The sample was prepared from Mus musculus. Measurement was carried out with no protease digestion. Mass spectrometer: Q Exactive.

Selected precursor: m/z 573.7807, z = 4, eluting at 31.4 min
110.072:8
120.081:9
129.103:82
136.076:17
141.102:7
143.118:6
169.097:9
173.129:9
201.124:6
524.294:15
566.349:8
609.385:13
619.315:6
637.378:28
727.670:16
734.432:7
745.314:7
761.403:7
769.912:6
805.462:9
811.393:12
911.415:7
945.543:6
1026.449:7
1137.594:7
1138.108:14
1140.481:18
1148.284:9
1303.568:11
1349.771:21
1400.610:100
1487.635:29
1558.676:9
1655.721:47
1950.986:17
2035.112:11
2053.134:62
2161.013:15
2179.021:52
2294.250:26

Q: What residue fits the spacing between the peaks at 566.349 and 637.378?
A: It works out to 71.029, which fits alanine (A) (residue mass 71.037).

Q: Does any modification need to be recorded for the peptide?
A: No modification to report.

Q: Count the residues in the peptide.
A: Its length is 21 residues.

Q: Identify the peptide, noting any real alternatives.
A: IPRAQAPASPYNDYEGRKGDS, probability 99%

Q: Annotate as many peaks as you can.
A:
136.08 immonium Y
141.10 internal-AP-CO
169.10 internal-AP
524.29 internal-PRAQA
566.35 b(5)
609.39 a(6)
619.32 y(6)
637.38 b(6)
734.43 b(7)
805.46 b(8)
911.42 y(8)
1026.45 y(9)
1140.48 y(10)
1303.57 y(11)
1400.61 y(12)
1487.64 y(13)
1558.68 y(14)
1655.72 y(15)
2161.01 y(20)-H2O
2179.02 y(20)

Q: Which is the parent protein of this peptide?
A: Retinoic acid-induced protein 3 (Gprc5a, Q8BHL4), residues 336 to 356.

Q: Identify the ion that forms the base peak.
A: For m/z 1400.610, the assignment is y(12): the last 12 residues (PYNDYEGRKGDS), charge 1+.

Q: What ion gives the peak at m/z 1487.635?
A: The ion y(13) gives the peak at m/z 1487.635; it corresponds to the last 13 residues (SPYNDYEGRKGDS), charge 1+.